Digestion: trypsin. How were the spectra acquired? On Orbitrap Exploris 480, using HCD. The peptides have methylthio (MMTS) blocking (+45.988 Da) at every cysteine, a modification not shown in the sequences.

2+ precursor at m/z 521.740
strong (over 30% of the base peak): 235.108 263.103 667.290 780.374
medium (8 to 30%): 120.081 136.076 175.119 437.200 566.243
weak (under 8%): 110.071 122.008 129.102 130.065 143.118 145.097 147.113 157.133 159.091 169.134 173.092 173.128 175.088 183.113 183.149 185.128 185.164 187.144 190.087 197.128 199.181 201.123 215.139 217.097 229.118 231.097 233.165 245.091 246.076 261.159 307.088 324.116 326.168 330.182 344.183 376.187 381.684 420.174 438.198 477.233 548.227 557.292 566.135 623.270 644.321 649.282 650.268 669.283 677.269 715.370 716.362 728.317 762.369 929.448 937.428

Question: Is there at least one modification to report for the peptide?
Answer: No, none to report.

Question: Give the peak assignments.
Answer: 175.119 is y1, 324.116 is y2, 437.200 is y3, 566.243 is y4, 667.290 is y5, 780.374 is y6, 263.103 is b2, 376.187 is b3, 477.233 is b4, 307.088 is y2-NH3, 420.174 is y3-NH3, 548.227 is y4-H2O, 649.282 is y5-H2O, 650.268 is y5-NH3, 762.369 is y6-H2O, 381.684 is y6-H2O++, 245.091 is b2-H2O, 235.108 is a2, 187.144 is internal IT-CO, 197.128 is internal IT-H2O, 215.139 is internal IT, 231.097 is internal TE, 233.165 is internal FI-CO, 261.159 is internal FI, 344.183 is internal ITE, 120.081 is imm(F)

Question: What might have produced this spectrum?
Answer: DFITEICR [99%]

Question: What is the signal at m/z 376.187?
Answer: The peak at m/z 376.187 is b3: the first 3 residues (DFI), charge 1+.

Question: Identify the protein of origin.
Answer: Polyribonucleotide nucleotidyltransferase 1, mitochondrial (Pnpt1, G3V6G7), residues 662 to 669.

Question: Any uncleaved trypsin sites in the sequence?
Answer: No missed sites.